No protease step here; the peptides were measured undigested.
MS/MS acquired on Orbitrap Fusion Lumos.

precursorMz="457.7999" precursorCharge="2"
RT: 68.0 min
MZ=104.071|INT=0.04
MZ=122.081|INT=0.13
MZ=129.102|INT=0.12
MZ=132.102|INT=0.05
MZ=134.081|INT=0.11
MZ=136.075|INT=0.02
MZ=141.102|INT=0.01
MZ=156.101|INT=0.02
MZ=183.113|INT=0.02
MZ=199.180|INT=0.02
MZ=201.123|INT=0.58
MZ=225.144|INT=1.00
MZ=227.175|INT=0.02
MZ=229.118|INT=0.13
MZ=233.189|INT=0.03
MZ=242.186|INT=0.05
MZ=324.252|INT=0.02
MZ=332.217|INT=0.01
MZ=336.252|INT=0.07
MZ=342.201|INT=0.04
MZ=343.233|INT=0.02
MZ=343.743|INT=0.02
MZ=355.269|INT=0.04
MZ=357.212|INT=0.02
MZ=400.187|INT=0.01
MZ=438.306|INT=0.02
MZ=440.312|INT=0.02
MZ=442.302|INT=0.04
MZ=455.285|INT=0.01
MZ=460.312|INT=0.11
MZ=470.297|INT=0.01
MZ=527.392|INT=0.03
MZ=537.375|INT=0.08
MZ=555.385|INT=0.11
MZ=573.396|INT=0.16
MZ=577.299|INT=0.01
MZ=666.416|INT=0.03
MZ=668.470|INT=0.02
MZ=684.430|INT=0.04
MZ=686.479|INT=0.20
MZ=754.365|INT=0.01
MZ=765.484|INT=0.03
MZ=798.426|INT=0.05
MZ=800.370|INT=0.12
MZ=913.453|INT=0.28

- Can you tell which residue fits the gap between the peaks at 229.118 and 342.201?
  A gap of 113.083 fits leucine or isoleucine (L/I), residue mass 113.084.

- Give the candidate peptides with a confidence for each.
  DIILKTVL, probability 0.99

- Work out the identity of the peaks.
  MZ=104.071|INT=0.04 [n/a]
MZ=122.081|INT=0.13 [n/a]
MZ=129.102|INT=0.12 [n/a]
MZ=132.102|INT=0.05 [y1]
MZ=134.081|INT=0.11 [n/a]
MZ=136.075|INT=0.02 [n/a]
MZ=141.102|INT=0.01 [n/a]
MZ=156.101|INT=0.02 [n/a]
MZ=183.113|INT=0.02 [n/a]
MZ=199.180|INT=0.02 [n/a]
MZ=201.123|INT=0.58 [a2]
MZ=225.144|INT=1.00 [n/a]
MZ=227.175|INT=0.02 [n/a]
MZ=229.118|INT=0.13 [b2]
MZ=233.189|INT=0.03 [n/a]
MZ=242.186|INT=0.05 [n/a]
MZ=324.252|INT=0.02 [n/a]
MZ=332.217|INT=0.01 [y3]
MZ=336.252|INT=0.07 [n/a]
MZ=342.201|INT=0.04 [b3]
MZ=343.233|INT=0.02 [int. LKT]
MZ=343.743|INT=0.02 [y6++]
MZ=355.269|INT=0.04 [int. ILK]
MZ=357.212|INT=0.02 [n/a]
MZ=400.187|INT=0.01 [n/a]
MZ=438.306|INT=0.02 [n/a]
MZ=440.312|INT=0.02 [n/a]
MZ=442.302|INT=0.04 [y4-H2O]
MZ=455.285|INT=0.01 [b4]
MZ=460.312|INT=0.11 [y4]
MZ=470.297|INT=0.01 [n/a]
MZ=527.392|INT=0.03 [n/a]
MZ=537.375|INT=0.08 [n/a]
MZ=555.385|INT=0.11 [y5-H2O]
MZ=573.396|INT=0.16 [y5]
MZ=577.299|INT=0.01 [n/a]
MZ=666.416|INT=0.03 [b6-H2O]
MZ=668.470|INT=0.02 [y6-H2O]
MZ=684.430|INT=0.04 [b6]
MZ=686.479|INT=0.20 [y6]
MZ=754.365|INT=0.01 [n/a]
MZ=765.484|INT=0.03 [b7-H2O]
MZ=798.426|INT=0.05 [n/a]
MZ=800.370|INT=0.12 [n/a]
MZ=913.453|INT=0.28 [n/a]

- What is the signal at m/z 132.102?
  m/z 132.102 is y1: the last residue (L), charge 1+.